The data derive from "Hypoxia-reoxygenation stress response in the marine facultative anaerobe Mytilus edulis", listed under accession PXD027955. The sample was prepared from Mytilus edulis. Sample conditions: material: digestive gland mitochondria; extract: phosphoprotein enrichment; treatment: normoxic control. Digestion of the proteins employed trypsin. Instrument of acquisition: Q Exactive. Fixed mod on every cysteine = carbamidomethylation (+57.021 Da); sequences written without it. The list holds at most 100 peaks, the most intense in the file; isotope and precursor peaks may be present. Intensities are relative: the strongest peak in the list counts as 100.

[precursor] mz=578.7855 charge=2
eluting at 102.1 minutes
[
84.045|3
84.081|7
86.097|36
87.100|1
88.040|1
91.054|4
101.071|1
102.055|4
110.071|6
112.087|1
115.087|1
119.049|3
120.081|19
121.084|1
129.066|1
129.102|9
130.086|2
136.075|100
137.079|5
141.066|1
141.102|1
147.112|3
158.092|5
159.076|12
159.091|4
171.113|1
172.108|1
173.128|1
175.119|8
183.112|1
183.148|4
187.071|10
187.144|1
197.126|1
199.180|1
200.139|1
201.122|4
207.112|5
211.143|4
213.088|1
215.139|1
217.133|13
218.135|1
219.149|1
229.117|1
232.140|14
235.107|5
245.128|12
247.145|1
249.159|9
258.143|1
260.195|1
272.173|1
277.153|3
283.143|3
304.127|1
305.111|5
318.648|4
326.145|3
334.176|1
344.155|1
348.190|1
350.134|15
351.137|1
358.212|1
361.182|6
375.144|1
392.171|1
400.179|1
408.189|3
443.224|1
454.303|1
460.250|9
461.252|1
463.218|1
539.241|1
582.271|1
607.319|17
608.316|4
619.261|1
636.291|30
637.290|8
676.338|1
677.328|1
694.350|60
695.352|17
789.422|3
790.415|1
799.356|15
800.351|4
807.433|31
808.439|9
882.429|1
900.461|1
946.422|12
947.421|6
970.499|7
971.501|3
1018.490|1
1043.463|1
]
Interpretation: DAYLSFVEGR, 0.99
Chemical formula: C52H77N13O17; Theoretical neutral mass: 1155.5560 Da; Intensity explained: 69%; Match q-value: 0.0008; Order not shown by the fragments: D1-A2
Fragment matches: immonium Y 136.075, y6 694.350, immonium L/I 86.097, y7 807.433, immonium F 120.081, y6 isotope 695.352, y5 607.319, b3 350.134, y2 232.140, a2 159.076, b2 187.071, y7 isotope 808.439, y4 460.250, internal YL-CO 249.159, y1 175.119, y8 970.499, y3 361.182, immonium Y isotope 137.079, internal AY 235.107, y1-NH3 158.092, internal AY-CO 207.112, internal LS 201.122, immonium E 102.055, y8 isotope 971.501, immonium E-H2O 84.045, internal YL 277.153, y7-H2O 789.422, immonium L/I isotope 87.100, a1 88.040, internal VE 229.117, b3 isotope 351.137, immonium R-NH3 112.087, y3-NH3 344.155, y6-NH3 677.328, y7-NH3 790.415, internal LS-CO 173.128, internal SFV 334.176, immonium F isotope 121.084, internal LS-H2O 183.112, y6-H2O 676.338, b4 463.218, y4-NH3 443.224, y4 isotope 461.252, internal FV 247.145, internal FV-CO 219.149, internal AYL 348.190